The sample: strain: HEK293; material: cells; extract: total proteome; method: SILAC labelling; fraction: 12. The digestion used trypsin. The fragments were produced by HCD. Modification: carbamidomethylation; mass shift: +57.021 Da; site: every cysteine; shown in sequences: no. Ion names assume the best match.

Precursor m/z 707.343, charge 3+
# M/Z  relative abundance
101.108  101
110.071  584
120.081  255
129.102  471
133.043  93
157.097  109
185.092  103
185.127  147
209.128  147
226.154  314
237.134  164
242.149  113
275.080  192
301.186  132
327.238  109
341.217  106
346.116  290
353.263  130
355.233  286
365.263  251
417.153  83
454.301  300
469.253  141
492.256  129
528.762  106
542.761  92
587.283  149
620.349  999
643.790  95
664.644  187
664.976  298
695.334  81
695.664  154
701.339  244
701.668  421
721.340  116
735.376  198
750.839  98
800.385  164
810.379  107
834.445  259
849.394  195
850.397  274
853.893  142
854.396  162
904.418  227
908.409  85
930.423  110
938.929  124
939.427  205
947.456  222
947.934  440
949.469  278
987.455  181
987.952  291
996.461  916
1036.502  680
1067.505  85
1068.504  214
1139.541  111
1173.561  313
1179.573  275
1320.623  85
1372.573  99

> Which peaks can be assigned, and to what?
y3 +GPK at 301.19, y5 +YR at 620.35, y6 +D at 735.38, y7 +V at 834.45, y8 +D at 949.47, y9 +S at 1036.50, y10 +H at 1173.56, y10²⁺ at 587.28, y11 +F at 1320.62, y14²⁺ +GQN at 810.38, y15²⁺ +S at 853.89, y16²⁺ +T at 904.42, y17²⁺ +S at 947.93, y18²⁺ +P at 996.46, y18³⁺ at 664.64, b2 +KP at 226.15, b3²⁺ +S at 157.10, b8 at 800.39, b9 +F at 947.46, b10²⁺ +H at 542.76, b12²⁺ +SD at 643.79, b14²⁺ +VD at 750.84, b17²⁺ +YRG at 938.93, b18²⁺ +P at 987.46, y1-H2O at 129.10, y17-NH3²⁺ at 939.43, y18-NH3²⁺ at 987.95, b2-NH3 at 209.13, b9-NH3 at 930.42, a1 at 101.11, precursor-H2O³⁺ at 701.34, precursor-NH3³⁺ at 701.67, internal-PS at 185.09, imm(H) at 110.07, imm(F) at 120.08, y18³⁺ isotope at 664.98, y15²⁺ isotope at 854.40

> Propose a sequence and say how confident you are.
{"KPSTSGQNFHSDVDYRGPK": "high"}